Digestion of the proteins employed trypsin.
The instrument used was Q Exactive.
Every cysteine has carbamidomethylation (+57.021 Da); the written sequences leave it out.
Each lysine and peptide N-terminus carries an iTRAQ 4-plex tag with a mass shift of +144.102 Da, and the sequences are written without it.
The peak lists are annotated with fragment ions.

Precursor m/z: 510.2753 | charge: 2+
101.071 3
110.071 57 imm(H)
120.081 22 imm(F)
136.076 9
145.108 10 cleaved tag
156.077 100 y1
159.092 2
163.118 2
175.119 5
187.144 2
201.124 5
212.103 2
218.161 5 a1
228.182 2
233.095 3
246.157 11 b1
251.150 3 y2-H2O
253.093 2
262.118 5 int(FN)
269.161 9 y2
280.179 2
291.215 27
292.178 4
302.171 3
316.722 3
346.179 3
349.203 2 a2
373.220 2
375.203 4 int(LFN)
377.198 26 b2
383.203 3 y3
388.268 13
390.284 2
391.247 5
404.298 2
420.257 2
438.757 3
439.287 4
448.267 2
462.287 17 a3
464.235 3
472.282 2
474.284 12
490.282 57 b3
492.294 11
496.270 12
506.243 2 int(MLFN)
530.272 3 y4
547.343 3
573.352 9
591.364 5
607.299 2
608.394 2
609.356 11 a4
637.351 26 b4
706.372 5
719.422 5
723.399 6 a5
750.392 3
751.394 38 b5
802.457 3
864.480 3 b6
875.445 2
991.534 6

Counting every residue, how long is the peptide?
Residue count: 7.

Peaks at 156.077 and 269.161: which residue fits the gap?
gap=113.084; residue=leucine or isoleucine (L/I); residue mass=113.084

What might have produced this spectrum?
TMLFNIH
Match confidence: confident, 98%
Other candidates: -

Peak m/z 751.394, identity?
The peak at m/z 751.394 is b5: the first 5 residues (TMLFN), charge 1+.

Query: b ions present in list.
b1, b2, b3, b4, b5 and b6.